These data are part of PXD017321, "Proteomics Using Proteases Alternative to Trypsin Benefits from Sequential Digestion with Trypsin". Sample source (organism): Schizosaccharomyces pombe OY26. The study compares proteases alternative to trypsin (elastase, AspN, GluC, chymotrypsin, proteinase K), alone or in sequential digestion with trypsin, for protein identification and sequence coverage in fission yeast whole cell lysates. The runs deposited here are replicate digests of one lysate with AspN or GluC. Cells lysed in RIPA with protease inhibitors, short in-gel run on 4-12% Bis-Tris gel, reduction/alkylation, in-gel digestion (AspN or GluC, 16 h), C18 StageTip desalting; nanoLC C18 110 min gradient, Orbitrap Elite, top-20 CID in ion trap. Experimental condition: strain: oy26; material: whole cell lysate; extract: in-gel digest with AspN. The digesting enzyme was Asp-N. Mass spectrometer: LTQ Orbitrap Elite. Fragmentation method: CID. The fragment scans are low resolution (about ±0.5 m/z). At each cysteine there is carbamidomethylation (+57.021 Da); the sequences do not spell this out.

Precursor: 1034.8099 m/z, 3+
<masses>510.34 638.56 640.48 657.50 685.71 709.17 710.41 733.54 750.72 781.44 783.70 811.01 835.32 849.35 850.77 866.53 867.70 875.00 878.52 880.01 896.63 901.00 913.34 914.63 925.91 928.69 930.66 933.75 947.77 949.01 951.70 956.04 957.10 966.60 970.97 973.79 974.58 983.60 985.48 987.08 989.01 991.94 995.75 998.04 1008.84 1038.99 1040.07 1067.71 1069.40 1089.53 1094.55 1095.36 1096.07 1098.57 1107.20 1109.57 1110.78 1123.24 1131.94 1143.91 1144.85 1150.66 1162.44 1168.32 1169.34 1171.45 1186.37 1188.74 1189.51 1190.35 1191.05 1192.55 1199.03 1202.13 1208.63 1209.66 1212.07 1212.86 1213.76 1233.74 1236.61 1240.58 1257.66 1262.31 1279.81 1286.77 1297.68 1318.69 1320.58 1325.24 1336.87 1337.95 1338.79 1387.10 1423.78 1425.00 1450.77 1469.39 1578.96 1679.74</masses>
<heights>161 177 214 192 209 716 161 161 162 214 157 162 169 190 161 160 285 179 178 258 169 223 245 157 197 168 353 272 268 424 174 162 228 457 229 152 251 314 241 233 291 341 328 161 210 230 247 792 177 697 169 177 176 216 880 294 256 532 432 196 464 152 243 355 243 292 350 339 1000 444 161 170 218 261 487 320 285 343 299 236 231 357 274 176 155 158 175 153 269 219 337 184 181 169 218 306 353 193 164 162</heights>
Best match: DLPTDGWQIYFNGATSQNQGSLAQSEQF, probability 90%
Modified residues: none
Theoretical neutral mass: 3101.4003 Da
Error: +2.4 ppm
Intensity explained: 23%
Bonds covered: 12 of 27
Taxon: Schizosaccharomyces pombe
Neutral mass: 3101.408 Da
Residues whose order the peaks leave open: D1-Q8, I9-Y10, F11-N12, G13-A14, S16-Q17, G20-L22, S25-Q27
Peaks accounted for: 510.34 is y4; 638.56 is y5; 709.17 is y6; 966.60 is y9; 1094.55 is y10; 1208.63 is y11; 1423.78 is y13; 913.34 is b8; 1189.51 is b10; 1450.77 is b12; 1578.96 is b14; 1679.74 is b15; 1069.40 is b19^2+; 1469.39 is b27^2+; 1188.74 is b22-H2O^2+; 1318.69 is b11-H2O or y12-H2O; 1336.87 is y12 or b11; 1190.35 is b10 isotope; 1209.66 is y11 isotope